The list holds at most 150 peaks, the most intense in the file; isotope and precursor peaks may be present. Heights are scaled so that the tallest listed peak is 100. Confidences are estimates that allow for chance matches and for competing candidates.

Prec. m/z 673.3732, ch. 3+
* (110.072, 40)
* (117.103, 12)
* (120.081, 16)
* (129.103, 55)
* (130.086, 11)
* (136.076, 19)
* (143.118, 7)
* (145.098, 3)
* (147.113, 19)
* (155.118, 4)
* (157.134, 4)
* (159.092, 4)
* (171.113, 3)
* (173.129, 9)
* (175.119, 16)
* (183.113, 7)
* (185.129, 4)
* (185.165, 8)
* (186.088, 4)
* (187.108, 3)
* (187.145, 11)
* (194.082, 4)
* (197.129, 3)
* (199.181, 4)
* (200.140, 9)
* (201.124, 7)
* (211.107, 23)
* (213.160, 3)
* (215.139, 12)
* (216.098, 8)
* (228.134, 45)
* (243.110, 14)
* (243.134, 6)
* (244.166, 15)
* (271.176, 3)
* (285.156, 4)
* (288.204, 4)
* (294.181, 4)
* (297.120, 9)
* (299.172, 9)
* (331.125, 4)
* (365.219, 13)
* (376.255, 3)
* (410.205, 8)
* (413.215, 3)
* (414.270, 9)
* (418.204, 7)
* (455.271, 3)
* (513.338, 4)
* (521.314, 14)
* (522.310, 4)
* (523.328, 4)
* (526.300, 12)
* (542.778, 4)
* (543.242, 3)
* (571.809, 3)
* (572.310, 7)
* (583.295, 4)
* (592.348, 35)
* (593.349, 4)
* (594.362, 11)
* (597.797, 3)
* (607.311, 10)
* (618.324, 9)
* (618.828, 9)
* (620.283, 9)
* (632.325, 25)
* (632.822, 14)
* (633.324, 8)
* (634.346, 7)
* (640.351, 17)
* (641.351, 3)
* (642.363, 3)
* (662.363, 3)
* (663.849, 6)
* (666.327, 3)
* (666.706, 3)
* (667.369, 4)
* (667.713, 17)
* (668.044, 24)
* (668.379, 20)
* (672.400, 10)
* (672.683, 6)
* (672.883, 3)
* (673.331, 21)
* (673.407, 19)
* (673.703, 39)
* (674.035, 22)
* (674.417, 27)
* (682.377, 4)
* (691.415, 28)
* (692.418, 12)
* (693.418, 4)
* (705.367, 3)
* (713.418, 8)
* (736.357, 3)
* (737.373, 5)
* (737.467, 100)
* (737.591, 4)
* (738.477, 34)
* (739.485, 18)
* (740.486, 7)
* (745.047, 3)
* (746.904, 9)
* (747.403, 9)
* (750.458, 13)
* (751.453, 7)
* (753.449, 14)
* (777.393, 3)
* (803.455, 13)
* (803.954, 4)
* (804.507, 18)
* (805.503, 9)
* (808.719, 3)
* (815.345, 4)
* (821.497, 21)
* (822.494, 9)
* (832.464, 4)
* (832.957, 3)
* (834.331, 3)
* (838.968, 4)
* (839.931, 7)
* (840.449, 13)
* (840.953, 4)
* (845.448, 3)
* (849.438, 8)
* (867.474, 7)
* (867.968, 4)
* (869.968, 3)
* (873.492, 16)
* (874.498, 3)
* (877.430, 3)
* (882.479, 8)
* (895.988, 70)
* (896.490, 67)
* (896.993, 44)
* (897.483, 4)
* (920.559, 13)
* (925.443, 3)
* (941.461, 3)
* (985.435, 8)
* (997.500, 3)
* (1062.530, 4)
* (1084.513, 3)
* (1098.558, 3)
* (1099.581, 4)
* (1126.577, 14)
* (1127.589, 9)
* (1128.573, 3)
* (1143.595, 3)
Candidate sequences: {"VQGGALEDSQLVAGVAFKKT": "99%"}
Elemental formula: C89H148N24O29
Monoisotopic mass: 2017.0844 Da
Precursor error: +6.6 ppm
Explained intensity: 28%
Protein match: T-complex protein 1 subunit eta (CCT7, Q99832)
Position in protein: 200-219
Neutral mass: 2017.098 Da
Fragment matches: imm(F) = 120.081; int. GGA = 186.088; a2 = 200.140; b2-NH3 = 211.107; b2 = 228.134; int. QGG = 243.110; b3 = 285.156; int. GGAL = 299.172; int. DSQ = 331.125; y3 = 376.255; b5 = 413.215; y4 = 523.328; b6 = 526.300; y5 = 594.362; y19+++ = 640.351; p-H2O+++ = 667.369; y13++ = 682.377; y14++ = 746.904; y14++ isotope = 747.403; y7 = 750.458; y15++ = 803.455; y15++ isotope = 803.954; y8 = 821.497; y8 isotope = 822.494; y16++ = 838.968; y17++ = 867.474; y17++ isotope = 867.968; y18++ = 895.988; y18++ isotope = 896.490; y18++ 2nd isotope = 896.993; y9 = 920.559; b11 = 1098.558

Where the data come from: The sample material stems from Homo sapiens. Which fragmentation method? HCD.